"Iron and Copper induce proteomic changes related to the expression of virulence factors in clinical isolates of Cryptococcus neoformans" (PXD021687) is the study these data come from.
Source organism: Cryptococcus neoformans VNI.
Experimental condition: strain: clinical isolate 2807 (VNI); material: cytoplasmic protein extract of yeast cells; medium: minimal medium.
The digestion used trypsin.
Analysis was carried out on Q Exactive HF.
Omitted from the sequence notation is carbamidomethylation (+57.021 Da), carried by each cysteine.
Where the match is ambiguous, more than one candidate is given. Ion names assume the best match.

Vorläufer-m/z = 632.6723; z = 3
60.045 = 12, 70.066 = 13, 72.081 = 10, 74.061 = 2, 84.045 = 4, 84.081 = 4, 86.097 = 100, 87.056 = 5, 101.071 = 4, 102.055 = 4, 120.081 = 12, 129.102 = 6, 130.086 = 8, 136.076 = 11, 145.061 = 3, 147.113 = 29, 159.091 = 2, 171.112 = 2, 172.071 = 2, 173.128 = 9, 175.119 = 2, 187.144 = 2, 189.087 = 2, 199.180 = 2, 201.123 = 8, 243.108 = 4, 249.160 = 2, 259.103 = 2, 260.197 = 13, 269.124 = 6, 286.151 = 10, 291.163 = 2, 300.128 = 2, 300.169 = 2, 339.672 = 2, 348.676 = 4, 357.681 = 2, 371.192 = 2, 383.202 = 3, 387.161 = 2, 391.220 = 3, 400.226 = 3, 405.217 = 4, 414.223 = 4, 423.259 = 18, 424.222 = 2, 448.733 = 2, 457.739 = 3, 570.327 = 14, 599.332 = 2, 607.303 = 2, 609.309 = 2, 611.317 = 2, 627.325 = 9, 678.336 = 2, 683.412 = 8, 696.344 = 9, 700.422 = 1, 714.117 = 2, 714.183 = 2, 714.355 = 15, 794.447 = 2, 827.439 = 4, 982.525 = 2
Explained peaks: 147.113: y_1; 74.061: y_1²⁺; 260.197: y_2; 423.259: y_3; 570.327: y_4; 683.412: y_5; 982.525: y_8; 286.151: b_2; 383.202: b_3; 627.325: b_5; 714.355: b_6; 357.681: b_6²⁺; 827.439: b_7; 414.223: b_7²⁺; 457.739: b_8²⁺; 607.303: b_11²⁺; 129.102: y_1-H2O; 130.086: y_1-NH3; 794.447: y_6-NH3; 269.124: b_2-NH3; 609.309: b_5-H2O; 696.344: b_6-H2O; 348.676: b_6-H2O²⁺; 405.217: b_7-H2O²⁺; 448.733: b_8-H2O²⁺; 102.055: a_1; 599.332: a_5; 145.061: int. SG; 172.071: int. GN; 173.128: int. SL-CO; 201.123: int. SL; 243.108: int. NQ; 259.103: int. SGN; 300.128: int. GNQ; 387.161: int. SGNQ; 424.222: int. LFY; 60.045: immonium S; 70.066: immonium P; 84.045: immonium E-H2O; 84.081: immonium K-NH3; 86.097: immonium L/I; 87.056: immonium N; 101.071: immonium Q; 120.081: immonium F; 136.076: immonium Y
Best match: ERPPFSLSGNQLFYIK
Est. probability: 99%
Modified residues: none; Formula: C89H134N22O24; Calculated monoisotopic mass: 1894.9941 Da; Measured neutral mass: 1894.995 Da; Residues whose order the peaks leave open: E1-R2, P4-F5, G9-Q11